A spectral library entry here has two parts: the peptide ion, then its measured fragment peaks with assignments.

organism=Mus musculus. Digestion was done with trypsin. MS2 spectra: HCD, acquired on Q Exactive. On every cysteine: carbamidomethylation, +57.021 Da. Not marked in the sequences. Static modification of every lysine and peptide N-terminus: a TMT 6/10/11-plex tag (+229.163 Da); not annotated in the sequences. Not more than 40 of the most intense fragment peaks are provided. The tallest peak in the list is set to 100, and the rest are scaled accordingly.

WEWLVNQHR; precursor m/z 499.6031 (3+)
<peaks>
[110.07, 26] <Imm-H>
[112.09, 4] <Imm-R-NH3>
[132.08, 5]
[158.09, 10] <y(1)-NH3>
[159.09, 70] <Imm-W>
[173.15, 5]
[175.12, 58] <y(1)>
[176.16, 4]
[187.09, 11]
[230.17, 30] <intact tag>
[249.10, 6]
[252.14, 8]
[295.15, 13] <y(2)-NH3>
[312.18, 12] <y(2)>
[343.19, 6]
[352.19, 10]
[388.25, 9] <a(1)>
[416.25, 27] <b(1)>
[423.21, 5] <y(3)-NH3>
[440.24, 11] <y(3)>
[517.30, 17] <a(2)>
[520.22, 4]
[529.33, 14]
[537.25, 13] <y(4)-NH3>
[545.29, 100] <b(2)>
[554.28, 50] <y(4)>
[565.25, 6]
[602.31, 9]
[636.32, 8] <y(5)-NH3>
[653.35, 39] <y(5)>
[687.40, 5]
[703.37, 20] <a(3)>
[715.40, 5]
[725.45, 8]
[731.37, 53] <b(3)>
[766.43, 8] <y(6)>
[816.46, 6] <a(4)>
[841.51, 6]
[843.52, 6]
[844.45, 14] <b(4)>
</peaks>
Conf.: 0.99

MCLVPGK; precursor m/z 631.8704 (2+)
<peaks>
[110.07, 7]
[120.08, 6]
[136.08, 9]
[156.08, 6]
[173.15, 4]
[176.16, 4]
[186.15, 3]
[188.16, 4]
[230.17, 63] <intact tag>
[235.12, 4]
[246.13, 4] <int(CL-CO)>
[248.18, 5]
[274.12, 5] <int(CL)>
[333.22, 11] <a(1)>
[361.21, 17] <b(1)>
[373.22, 4]
[375.23, 3]
[376.23, 3]
[376.27, 22] <y(1)>
[430.23, 2]
[433.30, 6] <y(2)>
[434.26, 3]
[493.25, 8] <a(2)>
[519.24, 3]
[521.24, 35] <b(2)>
[530.35, 100] <y(3)>
[543.32, 4]
[549.29, 3]
[606.33, 22] <a(3)>
[629.42, 12] <y(4)>
[634.32, 47] <b(3)>
[696.35, 3]
[705.40, 11] <a(4)>
[733.39, 39] <b(4)>
[742.50, 3] <y(5)>
[902.53, 5] <y(6)>
[1104.61, 4]
[1105.61, 7]
[1107.62, 4]
[1108.62, 5]
</peaks>
Conf.: 0.99

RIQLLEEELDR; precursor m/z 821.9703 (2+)
<peaks>
[102.06, 6] <Imm-E>
[110.07, 12]
[112.09, 11] <Imm-R-NH3>
[115.09, 6]
[116.07, 6]
[136.08, 10]
[138.05, 6]
[158.09, 10] <y(1)-NH3>
[175.12, 100] <y(1)>
[230.17, 42] <intact tag>
[248.18, 17]
[273.12, 8] <y(2)-NH3>
[315.26, 6]
[343.25, 7]
[344.25, 15]
[369.24, 6]
[376.27, 10]
[386.27, 9] <b(1)>
[403.23, 13] <y(3)>
[485.33, 6]
[491.81, 7] <b(6)(2+)>
[532.27, 9] <y(4)>
[556.34, 9] <b(7)(2+)>
[606.86, 5]
[610.39, 7] <b(3)-NH3>
[620.86, 15] <b(8)(2+)>
[661.31, 10] <y(5)>
[723.47, 9] <b(4)-NH3>
[734.91, 11] <b(10)(2+)>
[791.95, 7]
[812.96, 10] <parent-H2O(2+)>
[813.46, 59] <parent-NH3(2+)>
[836.56, 6] <b(5)-NH3>
[982.62, 8] <b(6)>
[1111.67, 7] <b(7)>
[1212.72, 7] <a(8)>
[1240.71, 9] <b(8)>
[1257.67, 12] <y(10)>
[1468.82, 27] <b(10)>
[1485.84, 7]
</peaks>
Conf.: 0.99

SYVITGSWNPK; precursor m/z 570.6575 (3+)
<peaks>
[110.07, 10]
[120.08, 51]
[132.08, 8]
[136.08, 39] <Imm-Y>
[140.08, 8]
[159.09, 100] <Imm-W>
[175.12, 18]
[230.17, 76] <intact tag>
[237.17, 21] <y(2)(2+)>
[248.18, 13]
[255.14, 26]
[262.12, 8]
[272.17, 12]
[277.16, 28]
[284.10, 14]
[301.24, 10]
[317.20, 10] <b(1)>
[329.24, 13]
[376.27, 59] <y(1)>
[473.33, 100] <y(2)>
[480.26, 31] <b(2)>
[507.32, 10]
[551.34, 11] <a(3)>
[579.33, 67] <b(3)>
[587.37, 12] <y(3)>
[590.35, 16]
[591.35, 25]
[692.42, 33] <b(4)>
[703.43, 8]
[704.44, 19]
[705.44, 21]
[793.46, 12] <b(5)>
[811.43, 14]
[850.49, 13] <b(6)>
[868.50, 10]
[909.52, 8] <a(7)>
[919.51, 11] <b(7)-H2O>
[937.52, 12] <b(7)>
[981.54, 17]
[982.54, 28]
</peaks>
Conf.: 0.99